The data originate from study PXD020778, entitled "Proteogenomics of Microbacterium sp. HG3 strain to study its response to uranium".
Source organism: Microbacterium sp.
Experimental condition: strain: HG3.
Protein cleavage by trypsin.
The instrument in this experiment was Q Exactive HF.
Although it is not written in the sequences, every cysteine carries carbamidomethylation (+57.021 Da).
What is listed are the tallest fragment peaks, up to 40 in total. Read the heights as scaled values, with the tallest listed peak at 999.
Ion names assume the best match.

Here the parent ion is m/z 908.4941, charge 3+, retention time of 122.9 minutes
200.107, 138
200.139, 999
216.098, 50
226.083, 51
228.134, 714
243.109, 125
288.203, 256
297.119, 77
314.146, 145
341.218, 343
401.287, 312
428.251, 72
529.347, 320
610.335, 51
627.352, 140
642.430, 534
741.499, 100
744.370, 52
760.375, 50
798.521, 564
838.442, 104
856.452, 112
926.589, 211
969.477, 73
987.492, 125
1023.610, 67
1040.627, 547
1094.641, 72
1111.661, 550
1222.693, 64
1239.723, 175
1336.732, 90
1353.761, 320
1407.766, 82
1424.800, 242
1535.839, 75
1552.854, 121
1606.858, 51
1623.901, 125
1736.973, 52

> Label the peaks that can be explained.
y2 +LR: 288.203
y3 +L: 401.287
y4 +Q: 529.347
y5 +L: 642.430
y6 +V: 741.499
y7 +G: 798.521
y8 +Q: 926.589
y9 +N: 1040.627
y10 +A: 1111.661
y11 +Q: 1239.723
y12 +N: 1353.761
y13 +A: 1424.800
y14 +Q: 1552.854
y15 +A: 1623.901
y16 +L: 1736.973
b2 +NI: 228.134
b3 +L: 341.218
b4 +S: 428.251
b6 +QA: 627.352
b9 +GTA: 856.452
b10 +M: 987.492
y10-NH3: 1094.641
y11-NH3: 1222.693
y12-NH3: 1336.732
y13-NH3: 1407.766
y14-NH3: 1535.839
y15-NH3: 1606.858
b9-H2O: 838.442
b10-H2O: 969.477
a2: 200.139
int(SQ): 216.098
int(NQ): 243.109
int(QAN): 314.146

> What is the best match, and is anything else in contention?
NILSQAGTAMLAQANQANQGVLQLLR
Certainty: confident

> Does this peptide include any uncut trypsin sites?
There are none.

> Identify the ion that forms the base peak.
Assignment for m/z 200.139: a2, i.e. the first 2 residues (NI), charge 1+, minus CO.